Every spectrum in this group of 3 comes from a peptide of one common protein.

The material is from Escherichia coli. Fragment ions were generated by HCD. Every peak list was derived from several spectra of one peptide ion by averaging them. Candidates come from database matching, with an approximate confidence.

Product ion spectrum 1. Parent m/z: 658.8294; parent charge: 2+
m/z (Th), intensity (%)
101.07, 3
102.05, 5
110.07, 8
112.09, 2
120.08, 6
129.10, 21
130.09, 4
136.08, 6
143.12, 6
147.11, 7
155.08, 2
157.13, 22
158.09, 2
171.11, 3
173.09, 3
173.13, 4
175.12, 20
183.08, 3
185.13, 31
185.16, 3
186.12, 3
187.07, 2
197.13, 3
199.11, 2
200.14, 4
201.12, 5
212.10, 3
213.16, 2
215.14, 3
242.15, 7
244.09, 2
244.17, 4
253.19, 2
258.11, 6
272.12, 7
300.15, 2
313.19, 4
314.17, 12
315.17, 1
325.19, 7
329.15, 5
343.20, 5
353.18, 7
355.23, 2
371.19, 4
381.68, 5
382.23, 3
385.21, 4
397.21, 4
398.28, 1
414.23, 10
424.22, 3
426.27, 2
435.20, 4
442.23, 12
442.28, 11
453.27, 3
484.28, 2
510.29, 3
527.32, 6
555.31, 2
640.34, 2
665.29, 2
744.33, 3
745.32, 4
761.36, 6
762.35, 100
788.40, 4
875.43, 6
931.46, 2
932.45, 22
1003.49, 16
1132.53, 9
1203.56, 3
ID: LAEAGIPTQ[+0.9840]MER [very high]
What each peak is: y1 (175.12), y3 (435.20), y5 (665.29), y6 (762.35), y6^2 (381.68), y7 (875.43), y8 (932.45), y9 (1003.49), y10 (1132.53), y11 (1203.56), b2 (185.13), b3 (314.17), b4 (385.21), b5 (442.23), b6 (555.31), y1-17 (158.09), y6-18 (744.33), y6-17 (745.32), b5-18 (424.22), a2 (157.13), a5 (414.23), a6 (527.32), internal GI-28 (143.12), internal GI (171.11), internal PT (199.11), internal AGI (242.15), internal EAG (258.11), internal AEA (272.12), internal AEAG (329.15), internal EAGI (371.19), E immonium (102.05), R-17 immonium (112.09), b3 M+1 (315.17)

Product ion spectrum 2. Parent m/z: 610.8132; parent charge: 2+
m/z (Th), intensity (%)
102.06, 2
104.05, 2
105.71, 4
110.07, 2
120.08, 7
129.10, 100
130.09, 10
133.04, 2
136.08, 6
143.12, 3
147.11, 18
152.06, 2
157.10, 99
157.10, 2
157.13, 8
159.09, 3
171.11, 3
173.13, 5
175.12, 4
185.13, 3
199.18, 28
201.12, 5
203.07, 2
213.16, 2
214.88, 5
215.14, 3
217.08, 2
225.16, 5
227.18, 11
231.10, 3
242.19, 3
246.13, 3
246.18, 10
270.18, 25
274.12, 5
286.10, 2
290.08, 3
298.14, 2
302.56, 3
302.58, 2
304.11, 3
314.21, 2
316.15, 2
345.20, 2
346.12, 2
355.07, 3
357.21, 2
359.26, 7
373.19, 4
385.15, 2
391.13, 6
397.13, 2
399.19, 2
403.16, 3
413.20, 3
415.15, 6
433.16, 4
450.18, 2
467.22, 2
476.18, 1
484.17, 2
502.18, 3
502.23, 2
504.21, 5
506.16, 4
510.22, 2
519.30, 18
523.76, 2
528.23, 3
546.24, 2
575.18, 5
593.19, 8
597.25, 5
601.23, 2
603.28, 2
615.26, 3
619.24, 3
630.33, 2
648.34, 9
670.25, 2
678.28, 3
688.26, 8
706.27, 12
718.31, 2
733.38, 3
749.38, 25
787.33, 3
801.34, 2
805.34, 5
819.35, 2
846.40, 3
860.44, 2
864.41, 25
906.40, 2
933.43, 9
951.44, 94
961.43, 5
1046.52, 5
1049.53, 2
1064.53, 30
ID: [+43.0058]-LLSDTEC[+57.0215]LVK [very high]
What each peak is: y1 (147.11), y2 (246.18), y3 (359.26), y4 (519.30), y5 (648.34), y6 (749.38), y7 (864.41), y8 (951.44), y9 (1064.53), b1 (157.10), b2 (270.18), b3 (357.21), y1-17 (130.09), y5-18 (630.33), y7-18 (846.40), y8-18 (933.43), y8-18^2 (467.22), y9-18 (1046.52), y9-18^2 (523.76), a1 (129.10), a2 (242.19), internal LS-28 (173.13), internal LS (201.12), internal SD (203.07), internal LV (213.16), internal DT (217.08), internal TE (231.10), internal C[+57.0215]L-28 (246.13), internal C[+57.0215]L (274.12), internal SDT-18 (286.10), internal EC[+57.0215] (290.08), internal LSD-18 (298.14), internal SDT (304.11), internal LSD (316.15), internal DTE (346.12), internal C[+57.0215]LV (373.19), internal EC[+57.0215]L-18 (385.15), internal TEC[+57.0215] (391.13), internal EC[+57.0215]L (403.16), internal SDTE (433.16), internal EC[+57.0215]LV (502.23), internal TEC[+57.0215]L (504.21), internal DTEC[+57.0215] (506.16), E immonium (102.06), C(cam) immonium (133.04)

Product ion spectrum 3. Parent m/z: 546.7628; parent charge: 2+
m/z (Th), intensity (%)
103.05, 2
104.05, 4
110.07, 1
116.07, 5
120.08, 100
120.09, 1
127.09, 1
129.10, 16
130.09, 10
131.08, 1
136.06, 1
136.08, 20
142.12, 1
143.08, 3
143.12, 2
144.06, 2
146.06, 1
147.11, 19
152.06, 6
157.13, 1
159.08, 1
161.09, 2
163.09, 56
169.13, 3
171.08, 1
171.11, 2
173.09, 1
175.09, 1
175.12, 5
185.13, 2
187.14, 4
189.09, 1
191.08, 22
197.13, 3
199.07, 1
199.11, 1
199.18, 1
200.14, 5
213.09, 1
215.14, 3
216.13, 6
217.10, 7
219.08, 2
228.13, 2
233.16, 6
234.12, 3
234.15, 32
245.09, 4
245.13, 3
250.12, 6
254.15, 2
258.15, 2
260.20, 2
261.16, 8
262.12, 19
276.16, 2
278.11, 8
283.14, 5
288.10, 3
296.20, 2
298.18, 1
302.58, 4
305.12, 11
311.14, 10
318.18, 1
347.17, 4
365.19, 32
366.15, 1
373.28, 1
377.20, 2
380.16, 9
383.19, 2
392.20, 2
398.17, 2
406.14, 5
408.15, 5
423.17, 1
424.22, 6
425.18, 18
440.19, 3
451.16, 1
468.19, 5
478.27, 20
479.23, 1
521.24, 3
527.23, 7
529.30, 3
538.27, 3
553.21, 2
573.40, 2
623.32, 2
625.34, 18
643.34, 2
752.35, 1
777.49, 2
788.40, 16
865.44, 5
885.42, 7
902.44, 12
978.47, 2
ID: [+43.0058]-FNYFIMSK [very high]
What each peak is: y1 (147.11), y2 (234.15), y3 (365.19), y4 (478.27), y5 (625.34), y6 (788.40), y7 (902.44), b1 (191.08), b2 (305.12), b3 (468.19), y1-18 (129.10), y1-17 (130.09), y2-18 (216.13), y3-18 (347.17), y7-17 (885.42), b2-17 (288.10), b3-17 (451.16), a1 (163.09), a3 (440.19), internal MS (219.08), internal FI-28 (233.16), internal IM (245.13), internal NY-28 (250.12), internal FI (261.16), internal NY (278.11), internal YF-28 (283.14), internal YF (311.14), internal FIM (392.20), internal YFI (424.22), internal NYF (425.18), internal FIMS (479.23), internal NYFI (538.27), M immonium (104.05), F immonium (120.08), Y immonium (136.08)

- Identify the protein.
  Phosphoribosylaminoimidazole-succinocarboxamide synthase (purC, P0A7D7).

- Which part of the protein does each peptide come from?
  FNYFIMSK (53-60), LAEAGIPTQMER (61-72), LLSDTECLVK (73-82).

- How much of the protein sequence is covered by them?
  They account for 30 of the protein's 237 residues (13%).